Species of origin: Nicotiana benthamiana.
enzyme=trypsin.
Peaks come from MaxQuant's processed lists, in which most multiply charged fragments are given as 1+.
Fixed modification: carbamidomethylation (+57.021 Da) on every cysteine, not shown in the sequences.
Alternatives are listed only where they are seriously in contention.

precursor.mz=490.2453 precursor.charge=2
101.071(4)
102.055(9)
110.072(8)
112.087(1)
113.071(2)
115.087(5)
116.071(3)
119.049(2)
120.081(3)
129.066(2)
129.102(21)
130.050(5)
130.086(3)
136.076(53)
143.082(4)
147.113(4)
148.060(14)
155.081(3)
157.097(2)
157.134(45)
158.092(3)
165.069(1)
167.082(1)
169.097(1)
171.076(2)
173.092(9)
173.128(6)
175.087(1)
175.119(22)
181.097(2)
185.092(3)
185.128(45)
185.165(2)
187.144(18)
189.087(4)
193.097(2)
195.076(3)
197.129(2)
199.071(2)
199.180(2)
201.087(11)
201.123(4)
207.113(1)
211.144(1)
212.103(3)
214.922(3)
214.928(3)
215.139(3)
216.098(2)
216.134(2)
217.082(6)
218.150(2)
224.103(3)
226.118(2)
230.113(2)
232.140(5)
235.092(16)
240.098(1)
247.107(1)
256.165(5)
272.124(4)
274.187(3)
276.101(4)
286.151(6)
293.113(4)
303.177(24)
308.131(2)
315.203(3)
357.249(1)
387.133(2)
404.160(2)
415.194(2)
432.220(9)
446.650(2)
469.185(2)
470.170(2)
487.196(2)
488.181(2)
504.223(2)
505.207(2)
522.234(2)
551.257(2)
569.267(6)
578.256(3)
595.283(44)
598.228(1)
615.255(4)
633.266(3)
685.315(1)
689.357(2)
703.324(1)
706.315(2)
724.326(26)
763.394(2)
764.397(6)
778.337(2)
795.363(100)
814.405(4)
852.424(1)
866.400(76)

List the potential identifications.
IAAEYEQR [very strong, 99%]

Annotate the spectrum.
y6+ (795.363) | y7+ (866.400) | Y immonium (136.076) | b2+ (185.128) | a2+ (157.134) | y4+ (595.283) | y5+ (724.326) | y2+ (303.177) | y1+ (175.119) | internal-AE (201.087) | internal-AE-CO (173.092) | y3+ (432.220) | E immonium (102.055) | y2-NH3+ (286.151) | b3+ (256.165) | internal-AA-CO (115.087) | internal-AA (143.082) | Q immonium (101.071) | internal-AAE (272.124) | internal-EY (293.113) | y1-NH3+ (158.092) | y4-NH3+ (578.256) | y5-H2O+ (706.315) | y6-NH3+ (778.337) | y3-NH3+ (415.194) | R-NH3 immonium (112.087)

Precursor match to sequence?
Taking 490.2458 as the calculated m/z, the error equals -1.0 ppm.